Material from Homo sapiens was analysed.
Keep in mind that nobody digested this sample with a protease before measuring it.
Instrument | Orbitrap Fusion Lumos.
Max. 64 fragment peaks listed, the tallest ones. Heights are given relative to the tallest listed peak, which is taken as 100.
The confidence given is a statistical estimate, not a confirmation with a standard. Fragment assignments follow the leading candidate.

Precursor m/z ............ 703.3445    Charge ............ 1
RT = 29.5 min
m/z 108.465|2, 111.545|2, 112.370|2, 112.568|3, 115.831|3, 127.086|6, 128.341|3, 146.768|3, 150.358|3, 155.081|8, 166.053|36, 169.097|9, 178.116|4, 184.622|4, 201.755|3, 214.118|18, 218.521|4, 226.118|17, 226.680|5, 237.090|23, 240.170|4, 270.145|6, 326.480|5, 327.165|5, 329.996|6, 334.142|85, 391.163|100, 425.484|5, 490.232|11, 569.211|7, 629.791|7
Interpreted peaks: 166.05 [y1]; 237.09 [y2]; 334.14 [y3]; 391.16 [y4]; 490.23 [y5]; 214.12 [b3]; 270.15 [y3-CH4SO]; 327.17 [y4-CH4SO]; 127.09 [int GP-CO]; 155.08 [int GP]; 169.10 [int PA]; 226.12 [int GPA]
Peptide call: AAAVGPAM[Oxidation] (confidence 0.99)
PTMs: oxidation on M8 | Theoretical neutral mass: 702.3371 Da | Error: +0.2 ppm | Explained intensity: 82% | Backbone bonds with an ion: 5 of 7 | From protein: Activating signal cointegrator 1 complex subunit 2 (ASCC2, Q9H1I8)